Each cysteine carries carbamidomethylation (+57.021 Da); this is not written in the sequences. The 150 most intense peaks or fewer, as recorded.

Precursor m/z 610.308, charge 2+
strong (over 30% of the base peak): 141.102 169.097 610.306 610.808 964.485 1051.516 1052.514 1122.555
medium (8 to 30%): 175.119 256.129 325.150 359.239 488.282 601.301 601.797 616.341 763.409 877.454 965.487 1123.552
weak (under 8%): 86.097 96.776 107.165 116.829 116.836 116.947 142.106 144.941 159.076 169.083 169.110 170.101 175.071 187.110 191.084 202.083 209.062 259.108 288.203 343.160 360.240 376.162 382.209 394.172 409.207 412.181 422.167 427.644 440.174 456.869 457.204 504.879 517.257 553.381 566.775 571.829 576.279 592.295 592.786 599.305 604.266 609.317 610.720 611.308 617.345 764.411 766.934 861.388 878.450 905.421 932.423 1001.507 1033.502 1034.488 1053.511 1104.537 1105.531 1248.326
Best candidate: PASSNFQEAIR (99%)
Intensity explained: 91%; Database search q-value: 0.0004; Precursor neutral mass: 1218.601 Da
What each peak is: 86.097 imm L/I; 141.102 a2; 142.106 a2 13C; 159.076 int(AS); 169.097 b2; 170.101 b2 13C; 175.071 int(SS); 175.119 y1; 202.083 int(SN); 256.129 b3; 288.203 y2; 325.150 b4-H2O; 343.160 b4; 359.239 y3; 360.240 y3 13C; 382.209 y6 2+; 440.174 b5-NH3; 457.204 b5; 488.282 y4; 517.257 y9-H2O 2+; 576.279 a6; 601.301 precursor-H2O 2+; 601.797 precursor-H2O 2+ 13C; 604.266 b6; 610.306 precursor 2+; 610.808 precursor 2+ 13C; 611.308 precursor 2+ 13C2; 616.341 y5; 617.345 y5 13C; 763.409 y6; 764.411 y6 13C; 877.454 y7; 878.450 y7 13C; 964.485 y8; 965.487 y8 13C; 1033.502 y9-H2O; 1034.488 y9-NH3; 1051.516 y9; 1052.514 y9 13C; 1053.511 y9 13C2; 1104.537 y10-H2O; 1105.531 y10-NH3; 1122.555 y10; 1123.552 y10 13C

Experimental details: Experimental condition: organism: Synechococcus; treatment: cyanophage infection. enzyme=trypsin. The measurements used Q Exactive as the mass spectrometer and HCD for fragmentation.